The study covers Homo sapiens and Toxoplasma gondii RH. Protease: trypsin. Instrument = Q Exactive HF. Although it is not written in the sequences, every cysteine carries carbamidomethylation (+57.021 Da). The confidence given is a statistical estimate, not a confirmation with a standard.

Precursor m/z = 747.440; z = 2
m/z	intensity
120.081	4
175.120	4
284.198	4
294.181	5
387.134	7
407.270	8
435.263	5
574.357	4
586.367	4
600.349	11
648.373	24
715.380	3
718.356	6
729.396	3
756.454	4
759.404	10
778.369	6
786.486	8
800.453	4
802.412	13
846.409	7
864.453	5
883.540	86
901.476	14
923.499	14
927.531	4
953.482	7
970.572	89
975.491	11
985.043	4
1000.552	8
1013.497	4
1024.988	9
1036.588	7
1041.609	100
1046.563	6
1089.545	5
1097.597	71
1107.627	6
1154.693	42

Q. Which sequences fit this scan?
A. EPLLASPSLVAQLR
P(correct): 0.99

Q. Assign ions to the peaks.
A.
mz,ion
175.120,y1
586.367,y5
786.486,y7
883.540,y8
970.572,y9
1041.609,y10
1154.693,y11
435.263,b4-H2O
284.198,int. LVA
Probably mixed in: CPEALFQPSFLGK, 2+, precursor 747.38. Ions: b3 387.134, y6 648.373, y8 923.499, y9 1036.588, y10 1107.627